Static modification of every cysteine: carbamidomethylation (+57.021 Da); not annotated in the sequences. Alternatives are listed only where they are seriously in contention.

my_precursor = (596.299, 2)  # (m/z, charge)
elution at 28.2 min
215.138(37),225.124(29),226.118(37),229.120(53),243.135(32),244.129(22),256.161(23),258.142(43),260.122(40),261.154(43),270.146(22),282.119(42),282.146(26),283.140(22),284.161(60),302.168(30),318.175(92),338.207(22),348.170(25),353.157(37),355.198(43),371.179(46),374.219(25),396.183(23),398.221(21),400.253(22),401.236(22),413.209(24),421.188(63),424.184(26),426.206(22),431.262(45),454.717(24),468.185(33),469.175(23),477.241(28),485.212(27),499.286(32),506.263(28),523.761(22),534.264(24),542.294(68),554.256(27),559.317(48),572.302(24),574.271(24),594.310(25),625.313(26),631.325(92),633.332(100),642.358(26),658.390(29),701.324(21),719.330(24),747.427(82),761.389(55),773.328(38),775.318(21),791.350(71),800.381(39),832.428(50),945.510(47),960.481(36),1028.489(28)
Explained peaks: 244.13 [y2-NH3] | 261.15 [y2] | 284.16 [b3-H2O] | 302.17 [b3] | 396.18 [y6++] | 401.24 [b4] | 421.19 [y3] | 534.26 [y4] | 631.33 [y5] | 791.35 [y6]
Candidate peptides: {"STLVCPICNK": "99%"}
PTMs: only the fixed ones
Calculated mass: 1190.5788 Da
Intensity explained: 19%
Neutral mass: 1190.583 Da
Order not fixed by the main ion series: S1-L3, N9-K10

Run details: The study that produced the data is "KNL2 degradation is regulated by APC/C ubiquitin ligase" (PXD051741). The sample was prepared from Arabidopsis thaliana. Sample conditions: extract: IgG bead affinity purification, in-gel tryptic digest. Digestion enzyme: trypsin. Measurements were performed with maXis as the instrument.